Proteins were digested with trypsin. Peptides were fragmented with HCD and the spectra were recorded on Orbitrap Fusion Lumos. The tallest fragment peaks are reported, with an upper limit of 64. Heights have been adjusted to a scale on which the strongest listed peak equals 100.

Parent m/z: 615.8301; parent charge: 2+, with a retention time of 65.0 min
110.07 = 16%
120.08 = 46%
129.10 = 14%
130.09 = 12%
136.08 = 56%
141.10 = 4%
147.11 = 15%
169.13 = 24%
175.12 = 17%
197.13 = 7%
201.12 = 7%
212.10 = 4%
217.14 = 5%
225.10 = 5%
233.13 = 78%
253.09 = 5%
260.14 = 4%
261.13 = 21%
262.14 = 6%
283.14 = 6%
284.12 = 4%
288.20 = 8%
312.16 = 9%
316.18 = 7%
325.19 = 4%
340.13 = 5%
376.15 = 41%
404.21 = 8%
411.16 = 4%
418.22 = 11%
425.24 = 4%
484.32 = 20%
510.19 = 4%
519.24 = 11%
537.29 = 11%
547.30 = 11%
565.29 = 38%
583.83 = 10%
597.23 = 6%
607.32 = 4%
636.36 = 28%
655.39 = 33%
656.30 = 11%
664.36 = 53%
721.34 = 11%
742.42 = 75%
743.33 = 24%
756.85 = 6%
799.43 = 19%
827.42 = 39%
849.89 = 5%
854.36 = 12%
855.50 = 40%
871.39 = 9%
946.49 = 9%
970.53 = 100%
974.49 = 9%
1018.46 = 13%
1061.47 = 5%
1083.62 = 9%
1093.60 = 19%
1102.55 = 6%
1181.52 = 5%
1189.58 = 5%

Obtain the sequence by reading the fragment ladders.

The neutral mass of the precursor (m/z 615.8301, 2+) is 1229.646 Da.

y series, read from the C-terminus, starting from water plus a proton (19.018):
y1 175.12: +156.10 = R
y2 288.20: +113.08 = L/I
y4 484.32: +196.12 = a gap that could be P + V
y6 655.39: +171.07 = a gap that could be G + N
y7 742.42: +87.03 = S
y8 855.50: +113.08 = L/I
y9 970.53: +115.03 = D
y10 1083.62: +113.09 = L/I
What remains between the final y ion and the whole peptide (MH+)? 147.03 = M(+15.99)

b series from the N-terminal end, starting value H+ (1.007):
b2 261.13: +260.12 = a gap that could be L/I + M(+15.99), or P + Y
b3 376.15: +115.02 = D

Combined: M(ox)LDLS[171.07][196.12]LR. These steps give only the mass of each gap. Read L as L or I.

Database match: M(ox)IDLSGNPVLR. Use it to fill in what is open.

- GN: calculated 171.064, observed 171.07
- PV: calculated 196.121, observed 196.12
The peptide's calculated mass is 1229.644 Da.

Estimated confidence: 99%
Ion assignments: y1 (175.12) | y2 (288.20) | y4 (484.32) | y6 (655.39) | y7 (742.42) | y8 (855.50) | y9 (970.53) | y10 (1083.62) | b2 (261.13) | b3 (376.15) | b2-CH4SO (197.13) | b3-CH4SO (312.16) | b4-CH4SO (425.24) | a2 (233.13) | p-CH4SO++ (583.83) | p-NH3++ (607.32)
Looks chimeric with: RGFGFVYFQSHDAADK (3+, m/z 615.63): y1 (147.11) | y2 (262.14) | y4 (404.21) | b4 (418.22) | y5 (519.24) | b5 (565.29) | y6 (656.30) | b6 (664.36) | y7 (743.33) | b7 (827.42) | y8 (871.39) | b8 (974.49) | y9 (1018.46) | b9 (1102.55) | y10 (1181.52) | b10 (1189.58)